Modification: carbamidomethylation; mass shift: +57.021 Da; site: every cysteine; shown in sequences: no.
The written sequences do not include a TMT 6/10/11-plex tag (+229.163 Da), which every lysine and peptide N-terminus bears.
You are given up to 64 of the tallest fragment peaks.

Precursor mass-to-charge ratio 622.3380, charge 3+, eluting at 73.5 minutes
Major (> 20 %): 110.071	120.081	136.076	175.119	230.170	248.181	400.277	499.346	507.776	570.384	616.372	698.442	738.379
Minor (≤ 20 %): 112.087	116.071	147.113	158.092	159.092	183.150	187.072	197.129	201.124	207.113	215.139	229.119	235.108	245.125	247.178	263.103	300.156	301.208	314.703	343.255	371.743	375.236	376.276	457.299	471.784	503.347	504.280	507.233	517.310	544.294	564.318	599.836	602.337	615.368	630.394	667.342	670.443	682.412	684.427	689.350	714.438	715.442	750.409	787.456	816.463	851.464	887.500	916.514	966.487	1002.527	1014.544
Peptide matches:
* RIEAAEDIAYQ[+0.9840]LSR, probability 0.99
Molecular formula: C78[13C]4H134N21[15N]O27; Calculated mass: 1863.9893 Da; Intensity explained: 38%; Species: Drosophila melanogaster; Order not fixed by the main ion series: R1-E3, A4-E6, L12-S13
Annotated peaks: 112.087: imm. R-NH3, 136.076: imm. Y, 158.092: y1-NH3, 175.119: y1, 230.170: tag ion, 245.125: y2-NH3, 300.156: int(DIA), 314.703: b3²⁺, 375.236: y3, 504.280: y4, 507.776: b7²⁺, 564.318: b8²⁺, 599.836: b9²⁺, 667.342: y5, 682.412: b4-NH3, 738.379: y6, 851.464: y7, 966.487: y8, 1014.544: b7

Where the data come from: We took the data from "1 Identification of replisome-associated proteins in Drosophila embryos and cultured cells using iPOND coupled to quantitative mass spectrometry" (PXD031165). Organism of origin: Drosophila melanogaster. The sample: extract: iPOND streptavidin pull-down of EdU-labelled nascent chromatin; multiplexed conditions: EdU pulse and thymidine chase replicates. Peptides were generated by digestion with trypsin. MS/MS fragmentation: HCD.